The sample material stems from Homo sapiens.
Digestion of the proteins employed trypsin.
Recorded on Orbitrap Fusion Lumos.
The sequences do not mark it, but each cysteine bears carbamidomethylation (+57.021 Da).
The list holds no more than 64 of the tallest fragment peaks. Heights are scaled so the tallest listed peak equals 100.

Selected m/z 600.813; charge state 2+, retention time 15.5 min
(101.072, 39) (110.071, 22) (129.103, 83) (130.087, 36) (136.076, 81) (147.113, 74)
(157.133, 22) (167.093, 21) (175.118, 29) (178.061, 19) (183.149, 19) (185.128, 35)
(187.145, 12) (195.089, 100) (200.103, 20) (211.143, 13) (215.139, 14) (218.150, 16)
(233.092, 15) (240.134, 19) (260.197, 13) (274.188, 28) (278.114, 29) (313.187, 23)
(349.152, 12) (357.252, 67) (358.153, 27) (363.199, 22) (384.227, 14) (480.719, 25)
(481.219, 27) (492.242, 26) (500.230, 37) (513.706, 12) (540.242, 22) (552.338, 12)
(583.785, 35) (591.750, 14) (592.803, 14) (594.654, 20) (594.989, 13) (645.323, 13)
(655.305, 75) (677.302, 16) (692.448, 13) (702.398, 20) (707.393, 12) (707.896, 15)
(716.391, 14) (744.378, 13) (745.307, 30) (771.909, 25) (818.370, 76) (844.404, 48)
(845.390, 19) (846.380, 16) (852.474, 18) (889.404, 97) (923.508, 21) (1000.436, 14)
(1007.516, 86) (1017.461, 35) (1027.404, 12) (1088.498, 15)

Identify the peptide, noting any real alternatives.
{"YNACHVVPIK": "firm"}

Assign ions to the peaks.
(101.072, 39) [?] (110.071, 22) [Imm-H] (129.103, 83) [y1-H2O] (130.087, 36) [y1-NH3] (136.076, 81) [Imm-Y] (147.113, 74) [y1]
(157.133, 22) [?] (167.093, 21) [?] (175.118, 29) [?] (178.061, 19) [?] (183.149, 19) [?] (185.128, 35) [?]
(187.145, 12) [?] (195.089, 100) [?] (200.103, 20) [?] (211.143, 13) [?] (215.139, 14) [?] (218.150, 16) [?]
(233.092, 15) [?] (240.134, 19) [?] (260.197, 13) [y2] (274.188, 28) [?] (278.114, 29) [b2] (313.187, 23) [?]
(349.152, 12) [b3] (357.252, 67) [y3] (358.153, 27) [?] (363.199, 22) [?] (384.227, 14) [?] (480.719, 25) [?]
(481.219, 27) [?] (492.242, 26) [?] (500.230, 37) [?] (513.706, 12) [?] (540.242, 22) [?] (552.338, 12) [?]
(583.785, 35) [?] (591.750, 14) [?] (592.803, 14) [?] (594.654, 20) [?] (594.989, 13) [?] (645.323, 13) [?]
(655.305, 75) [?] (677.302, 16) [?] (692.448, 13) [y6] (702.398, 20) [?] (707.393, 12) [?] (707.896, 15) [?]
(716.391, 14) [?] (744.378, 13) [?] (745.307, 30) [b6] (771.909, 25) [?] (818.370, 76) [?] (844.404, 48) [?]
(845.390, 19) [?] (846.380, 16) [?] (852.474, 18) [y7] (889.404, 97) [?] (923.508, 21) [y8] (1000.436, 14) [?]
(1007.516, 86) [?] (1017.461, 35) [?] (1027.404, 12) [?] (1088.498, 15) [?]